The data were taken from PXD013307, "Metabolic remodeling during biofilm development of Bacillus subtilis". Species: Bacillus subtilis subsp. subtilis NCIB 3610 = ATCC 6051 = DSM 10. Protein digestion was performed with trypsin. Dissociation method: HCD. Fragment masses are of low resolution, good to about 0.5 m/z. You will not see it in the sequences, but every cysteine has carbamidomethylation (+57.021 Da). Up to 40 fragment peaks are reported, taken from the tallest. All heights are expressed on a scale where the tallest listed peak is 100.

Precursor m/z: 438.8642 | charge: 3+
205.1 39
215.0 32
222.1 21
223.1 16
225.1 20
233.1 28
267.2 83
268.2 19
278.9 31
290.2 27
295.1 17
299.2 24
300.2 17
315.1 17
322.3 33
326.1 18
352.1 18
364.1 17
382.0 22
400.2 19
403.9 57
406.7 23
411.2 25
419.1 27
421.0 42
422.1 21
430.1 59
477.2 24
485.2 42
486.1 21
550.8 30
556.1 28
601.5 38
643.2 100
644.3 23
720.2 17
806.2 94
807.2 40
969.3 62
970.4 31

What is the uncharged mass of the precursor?
(m/z − 1.00728) × 3 = 1313.571 Da.

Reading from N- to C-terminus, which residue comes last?
Arginine (R)

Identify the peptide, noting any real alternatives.
LTMYYSHEDR [99%]

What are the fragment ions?
215.0,b2
290.2,y2
322.3,y5^2
403.9,y6^2
419.1,y3
485.2,y7^2
550.8,y8^2
556.1,y4
601.5,y9^2
643.2,y5
644.3,y5 M+1
806.2,y6
807.2,y6 M+1
969.3,y7
970.4,y7 M+1

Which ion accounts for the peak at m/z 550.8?
m/z 550.8 = y8^2; the last 8 residues (MYYSHEDR), charge 2+.